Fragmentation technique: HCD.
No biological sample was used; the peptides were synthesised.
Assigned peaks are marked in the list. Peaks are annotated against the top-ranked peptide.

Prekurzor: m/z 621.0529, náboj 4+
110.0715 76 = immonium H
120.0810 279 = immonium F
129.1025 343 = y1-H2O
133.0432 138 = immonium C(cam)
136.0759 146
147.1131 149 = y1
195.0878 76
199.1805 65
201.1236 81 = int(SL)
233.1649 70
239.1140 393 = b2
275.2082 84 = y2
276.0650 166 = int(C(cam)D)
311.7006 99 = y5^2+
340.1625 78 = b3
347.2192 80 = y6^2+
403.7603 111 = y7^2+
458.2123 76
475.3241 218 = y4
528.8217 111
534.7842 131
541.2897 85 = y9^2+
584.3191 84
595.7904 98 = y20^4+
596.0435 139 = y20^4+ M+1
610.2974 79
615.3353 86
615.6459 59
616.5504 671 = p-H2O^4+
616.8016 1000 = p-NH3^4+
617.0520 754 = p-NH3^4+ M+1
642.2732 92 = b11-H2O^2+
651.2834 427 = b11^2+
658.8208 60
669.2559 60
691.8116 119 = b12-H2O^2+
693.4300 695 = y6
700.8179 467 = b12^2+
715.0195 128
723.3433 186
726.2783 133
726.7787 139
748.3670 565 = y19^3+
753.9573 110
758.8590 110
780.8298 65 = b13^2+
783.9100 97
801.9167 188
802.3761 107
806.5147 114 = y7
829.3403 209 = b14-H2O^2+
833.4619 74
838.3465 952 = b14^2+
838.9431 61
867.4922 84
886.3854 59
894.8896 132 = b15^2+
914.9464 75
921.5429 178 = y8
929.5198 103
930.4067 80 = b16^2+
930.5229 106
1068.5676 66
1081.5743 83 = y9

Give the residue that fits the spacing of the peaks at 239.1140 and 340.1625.
Measured gap 101.0485 versus residue mass 101.0477: a match to threonine (T).

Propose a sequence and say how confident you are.
THTGEKPFQC(cam)DVC(cam)DLAFSLKK, confident, 99%